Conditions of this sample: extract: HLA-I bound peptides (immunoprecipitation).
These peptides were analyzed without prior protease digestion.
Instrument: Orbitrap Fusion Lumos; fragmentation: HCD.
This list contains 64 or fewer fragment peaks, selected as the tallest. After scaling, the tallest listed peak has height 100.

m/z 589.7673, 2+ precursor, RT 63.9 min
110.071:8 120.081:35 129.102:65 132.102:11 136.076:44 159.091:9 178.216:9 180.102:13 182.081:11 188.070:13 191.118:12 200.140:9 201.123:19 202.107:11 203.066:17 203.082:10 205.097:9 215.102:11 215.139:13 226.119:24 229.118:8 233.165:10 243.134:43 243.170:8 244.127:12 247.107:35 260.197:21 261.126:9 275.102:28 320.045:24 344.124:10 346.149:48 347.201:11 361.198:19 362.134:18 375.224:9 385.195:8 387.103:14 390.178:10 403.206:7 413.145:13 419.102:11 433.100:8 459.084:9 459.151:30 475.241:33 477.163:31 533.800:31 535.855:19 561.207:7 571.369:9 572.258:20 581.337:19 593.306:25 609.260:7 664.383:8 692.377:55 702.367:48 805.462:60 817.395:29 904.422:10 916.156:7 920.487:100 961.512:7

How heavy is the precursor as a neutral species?
1177.520 Da, i.e. (m/z − 1.00728) × 2.

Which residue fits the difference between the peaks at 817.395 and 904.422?
The residue matching the gap of 87.027 is serine (S), residue mass 87.032.

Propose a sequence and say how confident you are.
{"[-17.0265]-QYSDINNRW": "99%"}

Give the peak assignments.
Imm-Y	136.076
Imm-W	159.091
y1	205.097
a2	247.107
b2	275.102
b3-H2O	344.124
y2	361.198
b3	362.134
int(NNR)	385.195
b4-H2O	459.151
y3	475.241
b4	477.163
y4-NH3	572.258
y5	702.367
y6	817.395
y7	904.422

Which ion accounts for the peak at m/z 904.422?
m/z 904.422 is assigned as y7, that is, the last 7 residues (SDINNRW), charge 1+.

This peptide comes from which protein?
Spectrin beta chain, non-erythrocytic 2 (SPTBN2, O15020), residues 18 to 26.

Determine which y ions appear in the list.
y1, y2, y3, y5, y6 and y7.

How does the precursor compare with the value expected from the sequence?
Error in ppm: +4.1 (calculated m/z 589.7649).